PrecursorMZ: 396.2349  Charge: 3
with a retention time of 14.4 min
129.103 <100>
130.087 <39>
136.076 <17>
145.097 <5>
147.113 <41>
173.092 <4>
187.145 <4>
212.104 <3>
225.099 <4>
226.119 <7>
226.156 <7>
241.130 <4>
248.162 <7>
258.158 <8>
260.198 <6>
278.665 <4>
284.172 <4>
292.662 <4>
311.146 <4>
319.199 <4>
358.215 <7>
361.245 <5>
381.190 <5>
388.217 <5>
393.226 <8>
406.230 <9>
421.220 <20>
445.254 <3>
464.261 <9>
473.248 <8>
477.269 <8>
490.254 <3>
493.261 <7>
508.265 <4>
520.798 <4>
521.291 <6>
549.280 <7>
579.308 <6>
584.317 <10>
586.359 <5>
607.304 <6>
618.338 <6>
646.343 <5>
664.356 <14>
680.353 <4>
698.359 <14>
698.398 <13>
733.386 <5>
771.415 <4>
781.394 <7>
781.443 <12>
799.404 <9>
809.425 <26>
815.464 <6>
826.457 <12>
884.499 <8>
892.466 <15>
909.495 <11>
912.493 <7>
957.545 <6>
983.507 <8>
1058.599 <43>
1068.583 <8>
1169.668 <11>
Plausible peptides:
#1 KTRQSPQTLK (high)
Modified residues: none; Elemental formula: C50H91N17O16; Calculated mass: 1185.6830 Da; Error: -0.1 ppm; Intensity explained: 52%; Backbone bonds with an ion: 7 of 9; Source protein: Serine/threonine-protein kinase VRK3 (VRK3, Q8IV63); Residues: 132-141; Observed mass: 1185.683 Da
Interpreted peaks: 129.103 [y1-H2O], 130.087 [y1-NH3], 147.113 [y1], 260.198 [y2], 292.662 [b5-NH3^2+], 361.245 [y3], 464.261 [b8^2+], 473.248 [int TRQS], 520.798 [b9^2+], 521.291 [y9-NH3^2+], 584.317 [b5-NH3], 586.359 [y5], 698.398 [b6], 809.425 [b7-NH3], 826.457 [b7], 909.495 [b8-H2O], 957.545 [y8], 1058.599 [y9]

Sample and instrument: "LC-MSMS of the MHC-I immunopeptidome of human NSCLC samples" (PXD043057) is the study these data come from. In terms of species, the sample is from Homo sapiens. Proteogenomic study of the MHC class I immunopeptidome of primary non-small cell lung cancer tumors, using sample-specific RNA-seq databases to identify MHC I-associated peptides and classify them as mutated or unmutated tumor antigens. All runs are tumor samples from individual patients, some injected twice, with no treatment or control groups. The peptides were measured without protease digestion. Data were collected on orbitrap.